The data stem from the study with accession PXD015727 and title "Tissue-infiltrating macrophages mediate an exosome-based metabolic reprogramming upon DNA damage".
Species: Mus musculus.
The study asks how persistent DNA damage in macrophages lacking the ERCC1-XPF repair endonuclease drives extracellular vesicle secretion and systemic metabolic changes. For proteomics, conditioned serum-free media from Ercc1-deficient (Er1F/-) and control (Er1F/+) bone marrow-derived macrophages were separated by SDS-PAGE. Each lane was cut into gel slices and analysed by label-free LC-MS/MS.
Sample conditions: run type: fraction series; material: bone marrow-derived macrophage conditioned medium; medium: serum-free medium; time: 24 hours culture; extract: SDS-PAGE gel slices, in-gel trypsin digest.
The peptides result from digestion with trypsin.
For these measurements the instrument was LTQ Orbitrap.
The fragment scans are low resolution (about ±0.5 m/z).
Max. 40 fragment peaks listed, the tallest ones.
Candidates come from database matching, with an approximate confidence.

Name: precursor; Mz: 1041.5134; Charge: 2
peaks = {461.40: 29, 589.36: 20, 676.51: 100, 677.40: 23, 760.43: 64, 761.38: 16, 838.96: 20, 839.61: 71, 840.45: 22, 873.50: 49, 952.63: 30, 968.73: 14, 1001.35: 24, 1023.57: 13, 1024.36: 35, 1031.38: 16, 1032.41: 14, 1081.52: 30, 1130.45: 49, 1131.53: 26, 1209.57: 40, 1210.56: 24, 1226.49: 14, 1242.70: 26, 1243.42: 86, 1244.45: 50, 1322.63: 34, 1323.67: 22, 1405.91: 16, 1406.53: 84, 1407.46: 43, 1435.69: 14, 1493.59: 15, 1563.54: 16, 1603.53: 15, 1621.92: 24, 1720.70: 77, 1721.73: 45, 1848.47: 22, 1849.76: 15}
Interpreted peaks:
y4 461.40
y5 589.36
y6 676.51
y6 isotope 677.40
b6 760.43
b6 isotope 761.38
y7 839.61
y7 isotope 840.45
b7 873.50
y8 952.63
b8 1001.35
y9 1081.52
b9 1130.45
b9 isotope 1131.53
y10 1209.57
y10 isotope 1210.56
b10-NH3 1226.49
b10 1243.42
b10 isotope 1244.45
y11 1322.63
y11 isotope 1323.67
b11 1406.53
b11 isotope 1407.46
y12 1435.69
b12 1493.59
y13 1563.54
b13-H2O 1603.53
b13 1621.92
b14 1720.70
b14 isotope 1721.73
Plausible peptides:
- (+57.02)-NM(+15.99)AEQIIQEIYSQVQSK - medium, 75%
Observed mass: 2081.012 Da